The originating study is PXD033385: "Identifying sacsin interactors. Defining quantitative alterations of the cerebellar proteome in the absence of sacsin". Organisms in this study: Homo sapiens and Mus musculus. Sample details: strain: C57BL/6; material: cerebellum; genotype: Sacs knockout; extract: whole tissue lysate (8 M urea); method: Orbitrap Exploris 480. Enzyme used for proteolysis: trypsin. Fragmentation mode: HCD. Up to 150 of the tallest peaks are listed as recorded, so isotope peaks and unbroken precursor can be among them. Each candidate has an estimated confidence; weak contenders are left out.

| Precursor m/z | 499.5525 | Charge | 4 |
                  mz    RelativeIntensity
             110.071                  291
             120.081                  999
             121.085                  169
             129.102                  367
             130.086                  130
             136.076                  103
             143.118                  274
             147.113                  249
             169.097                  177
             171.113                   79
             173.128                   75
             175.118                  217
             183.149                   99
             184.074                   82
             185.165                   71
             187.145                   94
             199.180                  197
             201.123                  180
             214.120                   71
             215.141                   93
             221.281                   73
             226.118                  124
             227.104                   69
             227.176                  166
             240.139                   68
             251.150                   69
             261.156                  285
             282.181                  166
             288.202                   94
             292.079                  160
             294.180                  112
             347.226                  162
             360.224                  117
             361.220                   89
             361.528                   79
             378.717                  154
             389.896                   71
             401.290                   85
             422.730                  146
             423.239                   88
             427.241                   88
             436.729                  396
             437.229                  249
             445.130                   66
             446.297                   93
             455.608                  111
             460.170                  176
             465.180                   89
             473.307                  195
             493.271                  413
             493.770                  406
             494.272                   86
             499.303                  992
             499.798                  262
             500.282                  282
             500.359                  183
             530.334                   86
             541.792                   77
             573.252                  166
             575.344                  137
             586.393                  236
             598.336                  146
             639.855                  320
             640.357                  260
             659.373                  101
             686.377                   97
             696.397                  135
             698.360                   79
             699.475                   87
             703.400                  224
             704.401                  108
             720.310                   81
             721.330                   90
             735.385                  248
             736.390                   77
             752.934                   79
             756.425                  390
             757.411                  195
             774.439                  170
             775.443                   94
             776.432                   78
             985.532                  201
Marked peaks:
| m/z | ion |
|---|---|
| 493.271 | b8 2+ |
| 493.770 | b8 2+ 13C |
| 436.729 | b7 2+ |
| 129.102 | y1-H2O |
| 639.855 | b11-H2O 2+ |
| 110.071 | immonium H |
| 261.156 | y2 |
| 640.357 | b11-H2O 2+ 13C |
| 437.229 | b7 2+ 13C |
| 147.113 | y1 |
| 735.385 | b6 |
| 586.393 | y5 |
| 985.532 | b8 |
| 473.307 | y4 |
| 598.336 | b10 2+ |
| 696.397 | b12-H2O 2+ |
| 130.086 | y1-NH3 |
| 360.224 | y3 |
| 699.475 | y6 |
| 494.272 | b8 2+ 13C2 |
| 752.934 | b13-H2O 2+ |
| 361.528 | b9 3+ |
| 736.390 | b6 13C |
| 541.792 | b9 2+ |
Sequence: RDNHLVHLPLTLILVNK (confidence 99%)
Mass error: +1.0 ppm; Explained intensity: 36%; Measured neutral mass: 1994.181 Da; Residues the ladder does not order: R1-V6